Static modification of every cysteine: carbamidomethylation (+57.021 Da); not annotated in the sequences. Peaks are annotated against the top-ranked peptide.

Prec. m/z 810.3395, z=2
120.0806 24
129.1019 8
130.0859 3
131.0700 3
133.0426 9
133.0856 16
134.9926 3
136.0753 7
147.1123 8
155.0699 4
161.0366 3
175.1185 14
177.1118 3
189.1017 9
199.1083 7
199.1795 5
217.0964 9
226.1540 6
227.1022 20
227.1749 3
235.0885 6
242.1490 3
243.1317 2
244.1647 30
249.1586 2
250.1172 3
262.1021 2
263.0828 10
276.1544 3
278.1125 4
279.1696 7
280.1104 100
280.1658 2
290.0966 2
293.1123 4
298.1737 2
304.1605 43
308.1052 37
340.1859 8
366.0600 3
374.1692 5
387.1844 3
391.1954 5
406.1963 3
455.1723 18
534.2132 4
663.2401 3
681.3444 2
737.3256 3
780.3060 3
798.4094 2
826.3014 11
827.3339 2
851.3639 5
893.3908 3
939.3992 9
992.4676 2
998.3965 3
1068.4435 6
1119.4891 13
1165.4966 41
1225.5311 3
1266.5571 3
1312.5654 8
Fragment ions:
y1: 175.1185
y2: 304.1605
y4: 534.2132
y7: 939.3992
y8: 1068.4435
y9: 1165.4966
y10: 1312.5654
b2: 308.1052
b3: 455.1723
b2-H2O: 290.0966
a1: 133.0426
a2: 280.1104
PE-CO internal: 199.1083
PE internal: 227.1022
EI internal: 243.1317
YE internal: 293.1123
PEI internal: 340.1859
FPE internal: 374.1692
EIY internal: 406.1963
imm. F: 120.0806
imm. Y: 136.0753
Candidate peptides:
  CFFPEIYES[+27.9949]DER (prob. 85%)
  another sequence or form (prob. 15%)
Precursor mass error: +2.1 ppm | Explained intensity: 62% | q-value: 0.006 | Observed mass: 1618.664 Da

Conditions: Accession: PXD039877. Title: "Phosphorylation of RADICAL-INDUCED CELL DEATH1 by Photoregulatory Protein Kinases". Taxonomy: Arabidopsis thaliana. Conditions of this sample: material: recombinant GST-RCD1 protein; treatment: in vitro kinase assay with GST-PPK3; extract: TiO2 phosphopeptide enrichment. The digesting enzyme was trypsin. Instrument: Q Exactive HF (fragmentation by HCD).